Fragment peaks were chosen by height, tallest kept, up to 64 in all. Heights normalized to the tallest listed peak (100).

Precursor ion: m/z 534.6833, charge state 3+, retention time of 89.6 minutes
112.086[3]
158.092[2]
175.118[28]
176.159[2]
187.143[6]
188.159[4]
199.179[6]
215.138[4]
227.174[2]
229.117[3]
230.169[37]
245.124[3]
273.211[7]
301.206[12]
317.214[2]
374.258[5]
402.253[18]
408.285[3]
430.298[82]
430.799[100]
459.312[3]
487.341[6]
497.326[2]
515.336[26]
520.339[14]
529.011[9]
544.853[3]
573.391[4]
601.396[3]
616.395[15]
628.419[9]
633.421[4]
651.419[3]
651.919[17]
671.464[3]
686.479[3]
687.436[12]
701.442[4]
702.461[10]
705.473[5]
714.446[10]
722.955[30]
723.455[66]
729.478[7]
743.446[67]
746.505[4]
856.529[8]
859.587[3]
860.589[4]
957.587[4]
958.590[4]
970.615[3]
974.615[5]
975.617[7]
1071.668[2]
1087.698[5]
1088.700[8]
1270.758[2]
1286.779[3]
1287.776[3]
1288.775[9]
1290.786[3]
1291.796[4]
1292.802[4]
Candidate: [+229.1629]-ATIIDILTK[+229.1629]R, secure, 99%
Modifications: a TMT 6/10/11-plex tag on the N-terminus and a TMT 6/10/11-plex tag on K9 | Calculated mass: 1601.0282 Da | Precursor error: -0.1 ppm | Backbone bonds with an ion: 8 of 9 | Source protein: Annexin A1 (ANXA1, P04083) | Protein's organism: Homo sapiens | Stretches of unproven order: T8-K9
Annotated peaks: immonium R-NH3 = 112.086 | y1-NH3+ = 158.092 | y1+ = 175.118 | int. TI-CO = 187.143 | int. II-CO = 199.179 | int. TI = 215.138 | int. II = 227.174 | int. ID = 229.117 | whole tag = 230.169 | a1+ = 273.211 | b1+ = 301.206 | y3++ = 317.214 | a2+ = 374.258 | b2+ = 402.253 | y5++ = 430.298 | int. TK[+229.1629] = 459.312 | a3+ = 487.341 | b3-H2O+ = 497.326 | b3+ = 515.336 | y3-NH3+ = 616.395 | b4+ = 628.419 | y3+ = 633.421 | y9++ = 651.419 | y4-NH3+ = 729.478 | b5+ = 743.446 | y4+ = 746.505 | b6+ = 856.529 | y5+ = 859.587 | y5+ isotope = 860.589 | y6-NH3+ = 957.587 | y6-NH3+ isotope = 958.590 | y6+ = 974.615 | y7+ = 1087.698

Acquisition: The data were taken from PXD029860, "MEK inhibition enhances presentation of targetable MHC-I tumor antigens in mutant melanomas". Source organism: Homo sapiens. Digestion protease: trypsin. The instrument in this experiment was Orbitrap Exploris 480; ions were fragmented by HCD.